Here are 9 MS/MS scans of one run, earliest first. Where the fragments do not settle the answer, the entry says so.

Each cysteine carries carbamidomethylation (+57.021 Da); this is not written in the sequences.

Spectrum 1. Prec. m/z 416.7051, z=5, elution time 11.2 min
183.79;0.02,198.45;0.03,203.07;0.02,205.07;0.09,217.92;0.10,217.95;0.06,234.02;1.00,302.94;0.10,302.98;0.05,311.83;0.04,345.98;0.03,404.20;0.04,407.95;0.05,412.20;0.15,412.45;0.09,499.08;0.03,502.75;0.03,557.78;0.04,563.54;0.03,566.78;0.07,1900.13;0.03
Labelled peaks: nothing assigned
Interpretation: no confident match

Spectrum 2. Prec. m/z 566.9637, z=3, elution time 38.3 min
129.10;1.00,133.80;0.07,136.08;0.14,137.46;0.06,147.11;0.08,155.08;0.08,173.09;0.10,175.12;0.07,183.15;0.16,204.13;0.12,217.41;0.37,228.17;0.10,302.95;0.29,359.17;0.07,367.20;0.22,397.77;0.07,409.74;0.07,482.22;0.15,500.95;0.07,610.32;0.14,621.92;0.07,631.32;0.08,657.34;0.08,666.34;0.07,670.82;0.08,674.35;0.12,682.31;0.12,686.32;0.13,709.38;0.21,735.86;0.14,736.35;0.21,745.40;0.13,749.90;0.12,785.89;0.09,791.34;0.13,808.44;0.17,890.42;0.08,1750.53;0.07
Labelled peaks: nothing assigned
Interpretation: none found

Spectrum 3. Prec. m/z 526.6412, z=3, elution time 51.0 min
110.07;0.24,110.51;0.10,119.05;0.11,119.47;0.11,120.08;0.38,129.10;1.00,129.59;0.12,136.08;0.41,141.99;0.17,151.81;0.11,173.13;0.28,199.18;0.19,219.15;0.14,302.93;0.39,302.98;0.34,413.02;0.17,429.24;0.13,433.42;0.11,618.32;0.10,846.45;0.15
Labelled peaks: nothing assigned
Interpretation: unidentified

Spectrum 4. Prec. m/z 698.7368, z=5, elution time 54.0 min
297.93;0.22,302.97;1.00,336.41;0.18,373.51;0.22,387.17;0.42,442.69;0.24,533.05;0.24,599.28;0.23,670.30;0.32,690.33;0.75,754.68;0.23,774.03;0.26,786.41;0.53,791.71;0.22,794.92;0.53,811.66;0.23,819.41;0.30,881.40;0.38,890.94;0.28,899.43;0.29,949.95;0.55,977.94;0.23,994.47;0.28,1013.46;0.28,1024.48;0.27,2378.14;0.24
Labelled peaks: nothing assigned
Interpretation: none found

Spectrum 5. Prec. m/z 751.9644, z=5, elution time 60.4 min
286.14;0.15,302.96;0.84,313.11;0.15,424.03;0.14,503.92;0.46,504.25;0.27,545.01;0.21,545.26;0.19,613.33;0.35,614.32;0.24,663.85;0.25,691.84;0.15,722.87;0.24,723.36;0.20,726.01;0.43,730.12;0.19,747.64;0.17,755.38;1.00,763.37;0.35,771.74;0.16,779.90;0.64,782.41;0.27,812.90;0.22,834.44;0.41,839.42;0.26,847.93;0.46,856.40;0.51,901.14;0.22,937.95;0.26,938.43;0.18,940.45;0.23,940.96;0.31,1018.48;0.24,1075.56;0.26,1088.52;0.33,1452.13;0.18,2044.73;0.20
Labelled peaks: nothing assigned
Interpretation: none found

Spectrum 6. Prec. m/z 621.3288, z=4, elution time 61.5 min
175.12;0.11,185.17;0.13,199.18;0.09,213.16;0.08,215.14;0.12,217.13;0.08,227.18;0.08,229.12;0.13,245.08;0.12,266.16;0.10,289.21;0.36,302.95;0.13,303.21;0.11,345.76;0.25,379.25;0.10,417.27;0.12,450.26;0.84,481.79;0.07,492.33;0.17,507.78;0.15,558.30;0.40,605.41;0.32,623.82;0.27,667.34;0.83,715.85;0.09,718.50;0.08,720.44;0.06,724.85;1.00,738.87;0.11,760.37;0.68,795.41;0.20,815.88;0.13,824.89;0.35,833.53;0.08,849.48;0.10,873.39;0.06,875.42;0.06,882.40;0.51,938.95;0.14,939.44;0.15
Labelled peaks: nothing assigned
Interpretation: no confident match

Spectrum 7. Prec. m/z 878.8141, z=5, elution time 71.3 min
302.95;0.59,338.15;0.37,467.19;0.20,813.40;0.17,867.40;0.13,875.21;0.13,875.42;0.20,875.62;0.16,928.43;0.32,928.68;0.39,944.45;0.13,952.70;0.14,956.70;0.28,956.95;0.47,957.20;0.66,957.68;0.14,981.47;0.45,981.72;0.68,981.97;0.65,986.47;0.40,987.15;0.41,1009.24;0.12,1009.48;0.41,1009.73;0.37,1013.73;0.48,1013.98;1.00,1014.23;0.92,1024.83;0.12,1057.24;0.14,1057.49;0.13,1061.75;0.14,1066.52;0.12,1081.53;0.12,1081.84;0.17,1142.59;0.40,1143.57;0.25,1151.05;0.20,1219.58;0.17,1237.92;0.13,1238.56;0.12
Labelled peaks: nothing assigned
Interpretation: none found

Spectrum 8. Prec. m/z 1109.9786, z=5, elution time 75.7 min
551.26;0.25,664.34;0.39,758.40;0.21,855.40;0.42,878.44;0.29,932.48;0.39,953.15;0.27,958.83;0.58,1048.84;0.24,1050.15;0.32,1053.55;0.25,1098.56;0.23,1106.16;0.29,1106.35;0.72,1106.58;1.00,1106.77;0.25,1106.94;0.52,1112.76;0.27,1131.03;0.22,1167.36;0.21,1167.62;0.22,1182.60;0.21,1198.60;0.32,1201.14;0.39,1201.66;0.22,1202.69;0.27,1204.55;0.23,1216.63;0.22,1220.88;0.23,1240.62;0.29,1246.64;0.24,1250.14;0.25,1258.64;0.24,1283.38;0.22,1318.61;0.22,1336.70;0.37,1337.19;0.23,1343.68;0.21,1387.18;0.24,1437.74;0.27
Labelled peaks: nothing assigned
Interpretation: not identified

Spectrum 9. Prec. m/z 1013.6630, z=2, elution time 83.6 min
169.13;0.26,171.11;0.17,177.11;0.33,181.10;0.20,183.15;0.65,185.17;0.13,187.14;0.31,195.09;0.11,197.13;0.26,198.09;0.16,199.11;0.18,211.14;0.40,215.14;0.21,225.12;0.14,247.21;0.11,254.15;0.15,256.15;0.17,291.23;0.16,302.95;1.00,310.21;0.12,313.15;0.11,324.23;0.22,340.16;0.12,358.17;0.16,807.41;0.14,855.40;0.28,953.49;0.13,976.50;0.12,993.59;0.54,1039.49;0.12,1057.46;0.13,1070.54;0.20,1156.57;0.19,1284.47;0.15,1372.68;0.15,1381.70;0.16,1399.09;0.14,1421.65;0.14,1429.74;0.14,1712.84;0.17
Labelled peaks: nothing assigned
Interpretation: no reliable match

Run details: The sample is from Homo sapiens. Sample conditions: strain: HEK293; material: cells; extract: FLAG immunoprecipitation. Enzyme used for proteolysis: trypsin. Instrument: Q Exactive HF (fragmentation by HCD).